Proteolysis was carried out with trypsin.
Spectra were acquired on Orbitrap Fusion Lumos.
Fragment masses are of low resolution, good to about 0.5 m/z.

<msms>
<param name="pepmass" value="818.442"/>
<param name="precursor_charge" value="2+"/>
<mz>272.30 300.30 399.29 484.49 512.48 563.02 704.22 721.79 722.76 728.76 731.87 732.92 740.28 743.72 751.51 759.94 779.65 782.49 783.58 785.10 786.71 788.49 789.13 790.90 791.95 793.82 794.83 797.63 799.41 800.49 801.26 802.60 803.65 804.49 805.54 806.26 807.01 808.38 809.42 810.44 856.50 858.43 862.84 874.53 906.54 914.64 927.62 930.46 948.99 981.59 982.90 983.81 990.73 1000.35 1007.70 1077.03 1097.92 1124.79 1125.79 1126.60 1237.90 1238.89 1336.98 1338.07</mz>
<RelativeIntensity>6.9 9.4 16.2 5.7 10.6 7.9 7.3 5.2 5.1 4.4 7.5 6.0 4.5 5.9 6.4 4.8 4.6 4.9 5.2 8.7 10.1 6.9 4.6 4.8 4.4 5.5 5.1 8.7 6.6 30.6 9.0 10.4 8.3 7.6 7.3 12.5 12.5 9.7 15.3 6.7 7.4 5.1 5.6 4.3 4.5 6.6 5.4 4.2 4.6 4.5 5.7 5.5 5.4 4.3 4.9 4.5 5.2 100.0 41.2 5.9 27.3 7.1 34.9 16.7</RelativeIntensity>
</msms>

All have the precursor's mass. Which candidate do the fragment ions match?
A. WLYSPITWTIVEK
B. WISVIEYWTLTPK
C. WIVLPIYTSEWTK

Answer: C
The counts of b and y ions that match are 3 for A, 3 for B and 10 for C.

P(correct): 0.99
Matched peaks: 272.30 = a2; 300.30 = b2; 399.29 = b3; 484.49 = a4; 512.48 = b4; 563.02 = y9++; 751.51 = y6; 809.42 = prec-H2O++; 914.64 = y7; 1124.79 = y9; 1125.79 = y9 isotope; 1237.90 = y10; 1238.89 = y10 isotope; 1336.98 = y11; 1338.07 = y11 isotope